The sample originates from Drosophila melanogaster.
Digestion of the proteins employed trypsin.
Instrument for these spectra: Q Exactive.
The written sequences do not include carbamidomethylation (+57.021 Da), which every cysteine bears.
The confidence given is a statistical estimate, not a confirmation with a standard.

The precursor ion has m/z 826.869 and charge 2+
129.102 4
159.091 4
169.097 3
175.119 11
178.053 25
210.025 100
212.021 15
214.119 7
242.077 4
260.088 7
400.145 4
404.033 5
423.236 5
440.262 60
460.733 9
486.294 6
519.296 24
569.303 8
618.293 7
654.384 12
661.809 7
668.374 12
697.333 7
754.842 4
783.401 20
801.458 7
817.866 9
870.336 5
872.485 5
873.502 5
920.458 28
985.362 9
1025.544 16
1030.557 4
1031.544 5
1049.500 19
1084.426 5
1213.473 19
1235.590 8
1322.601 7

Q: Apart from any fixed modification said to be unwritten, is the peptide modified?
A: No, none.

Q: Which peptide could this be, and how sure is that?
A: GSDASWEHDVEPPAR (prob. 0.99)

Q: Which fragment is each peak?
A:
immonium W	159.091
int. PA	169.097
y1	175.119
b3-18	242.077
b3	260.088
b5-18	400.145
y4-17	423.236
y4	440.262
y8^2+	460.733
y5	569.303
y10^2+	618.293
y11^2+	661.809
y6	668.374
y12^2+	697.333
y13^2+	754.842
y7	783.401
prec-18^2+	817.866
b8	870.336
y8	920.458
b9	985.362
y9	1049.500
b10	1084.426
b11	1213.473
y10	1235.590
y11	1322.601

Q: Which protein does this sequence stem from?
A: H/ACA ribonucleoprotein complex non-core subunit NAF1 (CG10341, Q9VJ62), residues 384 to 398; the same sequence is also encoded elsewhere (other genes: 1).

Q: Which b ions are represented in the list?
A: b3, b8, b9, b10 and b11.

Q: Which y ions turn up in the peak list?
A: y1, y4, y5, y6, y7, y8, y9, y10, y11, y12 and y13.

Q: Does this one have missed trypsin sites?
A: No.